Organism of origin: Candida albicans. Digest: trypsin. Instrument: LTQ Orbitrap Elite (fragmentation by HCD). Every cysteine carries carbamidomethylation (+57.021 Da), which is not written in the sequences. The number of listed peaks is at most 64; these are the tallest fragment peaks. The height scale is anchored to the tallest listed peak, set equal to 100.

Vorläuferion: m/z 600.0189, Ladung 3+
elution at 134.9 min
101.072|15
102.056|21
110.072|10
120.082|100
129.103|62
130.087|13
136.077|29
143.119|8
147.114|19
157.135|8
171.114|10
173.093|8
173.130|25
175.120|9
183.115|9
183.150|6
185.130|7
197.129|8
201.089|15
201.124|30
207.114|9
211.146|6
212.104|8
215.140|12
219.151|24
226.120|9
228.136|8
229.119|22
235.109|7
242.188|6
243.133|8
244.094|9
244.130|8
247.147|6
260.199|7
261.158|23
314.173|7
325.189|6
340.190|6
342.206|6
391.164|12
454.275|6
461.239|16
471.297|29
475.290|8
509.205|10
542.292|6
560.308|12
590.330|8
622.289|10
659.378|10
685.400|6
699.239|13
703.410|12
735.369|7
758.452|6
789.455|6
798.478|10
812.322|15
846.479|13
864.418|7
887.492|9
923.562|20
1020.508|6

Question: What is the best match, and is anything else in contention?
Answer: IDKLTNLLEVVVAENK
Confidence in the match: 99%

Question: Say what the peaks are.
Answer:
102.06	imm. E
129.10	y1-H2O
130.09	y1-NH3
147.11	y1
201.12	a2
229.12	b2
244.13	y2-NH3
261.16	y2
340.19	b3-NH3
342.21	internal LEV
461.24	y4
542.29	y5-H2O
560.31	y5
659.38	y6
685.40	b6
758.45	y7
798.48	b7
887.49	y8